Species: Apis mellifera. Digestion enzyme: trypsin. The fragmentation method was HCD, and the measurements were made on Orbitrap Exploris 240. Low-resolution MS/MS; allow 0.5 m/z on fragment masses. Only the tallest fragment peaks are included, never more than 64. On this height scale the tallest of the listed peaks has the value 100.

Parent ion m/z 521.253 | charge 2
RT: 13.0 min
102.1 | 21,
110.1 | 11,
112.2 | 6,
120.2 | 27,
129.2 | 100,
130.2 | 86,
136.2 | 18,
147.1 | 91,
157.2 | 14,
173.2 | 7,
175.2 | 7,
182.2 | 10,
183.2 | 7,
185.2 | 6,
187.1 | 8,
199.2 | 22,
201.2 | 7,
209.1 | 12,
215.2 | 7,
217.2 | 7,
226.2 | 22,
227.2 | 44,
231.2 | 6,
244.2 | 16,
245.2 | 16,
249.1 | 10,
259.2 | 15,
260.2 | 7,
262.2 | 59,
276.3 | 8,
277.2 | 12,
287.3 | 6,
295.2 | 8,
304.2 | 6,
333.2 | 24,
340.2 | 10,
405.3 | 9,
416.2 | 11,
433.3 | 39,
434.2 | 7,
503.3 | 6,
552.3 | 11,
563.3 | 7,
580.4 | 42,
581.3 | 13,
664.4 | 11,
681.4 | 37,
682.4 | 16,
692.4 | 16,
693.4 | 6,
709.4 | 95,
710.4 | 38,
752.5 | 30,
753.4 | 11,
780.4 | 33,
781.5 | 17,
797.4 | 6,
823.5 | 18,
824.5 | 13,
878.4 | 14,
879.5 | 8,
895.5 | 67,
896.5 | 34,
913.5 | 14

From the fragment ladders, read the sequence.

From precursor m/z 521.253 and charge 2+, the neutral mass comes to 1040.491 Da.

y ions read from the C-terminal end; the starting point is water plus a proton (19.018):
y1 147.1: +128.1 = K/Q
y2 262.2: +115.1 = D
y3 333.2: +71.0 = A
MH+ - last y ion: 708.3 = unidentified residues

b series | from N-terminus | start H+ (1.007):
b2 304.2: +303.2 = tentatively F + R, or M(+15.99) + R, order unknown
b3 433.3: +129.1 = E
b4 580.4: +147.1 = F
b5 709.4: +129.0 = E
b6 780.4: +71.0 = A
b7 895.5: +115.1 = D
The gap from the last b ion to the whole peptide (MH+, less water) is 128.0, which corresponds to K/Q

So far the sequence reads (303.2 Da)EFEAD(K/Q), with masses in place of the unread parts.

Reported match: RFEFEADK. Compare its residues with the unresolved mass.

303.2 = RF (calculated 303.170)
Whole peptide: calculated 1040.493 Da, measured 1040.491.

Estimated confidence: very strong
Fragment ions: 147.1 (y1 +K), 262.2 (y2 +D), 333.2 (y3 +A), 304.2 (b2 +RF), 433.3 (b3 +E), 580.4 (b4 +F), 709.4 (b5 +E), 780.4 (b6 +A), 895.5 (b7 +D), 244.2 (y2-H2O), 245.2 (y2-NH3), 287.3 (b2-NH3), 416.2 (b3-NH3), 563.3 (b4-NH3), 692.4 (b5-NH3), 878.4 (b7-NH3), 276.3 (a2), 405.3 (a3), 552.3 (a4), 752.5 (a6), 129.2 (a1 or y1-H2O), 120.2 (imm. F), 434.2 (b3+i), 581.3 (b4+i), 693.4 (b5-NH3+i), 710.4 (b5+i), 781.5 (b6+i), 879.5 (b7-NH3+i), 896.5 (b7+i)